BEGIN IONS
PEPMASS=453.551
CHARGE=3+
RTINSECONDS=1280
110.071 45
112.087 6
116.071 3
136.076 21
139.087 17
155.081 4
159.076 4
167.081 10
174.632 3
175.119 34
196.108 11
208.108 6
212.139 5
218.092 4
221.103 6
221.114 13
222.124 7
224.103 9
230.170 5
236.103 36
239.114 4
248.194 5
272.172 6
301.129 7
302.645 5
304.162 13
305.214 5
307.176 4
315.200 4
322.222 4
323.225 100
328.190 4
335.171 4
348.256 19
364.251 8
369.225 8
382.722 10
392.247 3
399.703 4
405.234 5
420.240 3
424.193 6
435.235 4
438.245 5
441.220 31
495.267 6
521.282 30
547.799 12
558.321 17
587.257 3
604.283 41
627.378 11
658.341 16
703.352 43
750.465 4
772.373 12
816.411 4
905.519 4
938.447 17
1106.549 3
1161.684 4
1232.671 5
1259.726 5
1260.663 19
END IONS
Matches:
1. [+304.2071]-SPS[+79.9663]VYHER [strong]
Modified residues: a TMTpro tag on the N-terminus and phosphorylation on S3
Chemical formula: C50[13C]7H89N14[15N]2O20P
Explained intensity: 40%
Cleavages seen: 6 of 7
Precursor neutral mass: 1357.631 Da
Order taken from the database: P2-S3
Identified fragments:
  110.071 immonium H
  112.087 immonium R-NH3
  136.076 immonium Y
  175.119 y1
  221.114 y3++
  302.645 y4++
  304.162 y2
  305.214 intact tag
  364.251 a1
  392.247 b1
  424.193 y3-NH3
  441.220 y3
  558.321 b3-H3PO4
  587.257 y4-NH3
  604.283 y4
  703.352 y5
  772.373 y6-H3PO4

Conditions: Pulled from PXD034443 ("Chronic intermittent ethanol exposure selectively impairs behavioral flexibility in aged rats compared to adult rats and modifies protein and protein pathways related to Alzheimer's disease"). The analysed material came from Rattus norvegicus. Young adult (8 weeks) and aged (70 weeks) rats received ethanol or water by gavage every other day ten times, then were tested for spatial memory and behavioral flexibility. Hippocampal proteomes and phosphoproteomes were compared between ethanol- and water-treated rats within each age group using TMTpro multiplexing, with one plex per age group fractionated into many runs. Digestion enzyme: trypsin. Recorded on Q Exactive HF.